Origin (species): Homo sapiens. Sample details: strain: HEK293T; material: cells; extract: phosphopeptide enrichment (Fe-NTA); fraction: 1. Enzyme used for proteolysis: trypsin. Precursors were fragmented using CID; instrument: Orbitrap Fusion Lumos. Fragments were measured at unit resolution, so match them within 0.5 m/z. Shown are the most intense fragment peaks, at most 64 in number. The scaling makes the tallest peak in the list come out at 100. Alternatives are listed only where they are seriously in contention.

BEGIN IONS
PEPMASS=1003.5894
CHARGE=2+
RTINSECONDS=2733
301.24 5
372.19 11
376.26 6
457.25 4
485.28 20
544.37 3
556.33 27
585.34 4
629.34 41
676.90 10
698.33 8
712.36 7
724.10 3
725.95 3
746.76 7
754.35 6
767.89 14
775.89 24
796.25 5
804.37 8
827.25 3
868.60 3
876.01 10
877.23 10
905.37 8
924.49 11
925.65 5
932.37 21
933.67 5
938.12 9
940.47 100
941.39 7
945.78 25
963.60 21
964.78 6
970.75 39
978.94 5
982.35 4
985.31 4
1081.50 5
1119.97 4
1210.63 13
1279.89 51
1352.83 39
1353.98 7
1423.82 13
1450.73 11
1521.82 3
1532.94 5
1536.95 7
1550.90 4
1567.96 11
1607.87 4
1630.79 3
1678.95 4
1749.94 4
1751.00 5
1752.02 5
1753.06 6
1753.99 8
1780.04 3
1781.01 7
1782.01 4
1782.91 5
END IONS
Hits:
1) (tmt)-AALAPAK(tmt)ES(ph)PRK(tmt) (prob. 0.99)
PTMs: a TMT 6/10/11-plex tag on the N-terminus, a TMT 6/10/11-plex tag on K7, phosphorylation on S9 and a TMT 6/10/11-plex tag on K12
Formula: C78[13C]12H156N20[15N]3O25P
Error: -2.6 ppm
Intensity explained: 42%
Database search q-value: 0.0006
Neutral mass: 2005.164 Da
Matched peaks: y1 = 376.26; y3 = 629.34; y4 = 796.25; y8 = 1450.73; y8++ = 725.95; y9 = 1521.82; b1 = 301.24; b2 = 372.19; b3 = 485.28; b4 = 556.33; b8 = 1210.63; b11 = 1630.79; y4-H3PO4 = 698.33; y8-H3PO4 = 1352.83; y8-H3PO4++ = 676.90; y9-H3PO4 = 1423.82; y9-H3PO4++ = 712.36; y10-H3PO4 = 1536.95; y11-H3PO4 = 1607.87; y11-H3PO4++ = 804.37; b9-H3PO4 = 1279.89; b11-H3PO4 = 1532.94; a3 = 457.25; y8-H3PO4 M+1 = 1353.98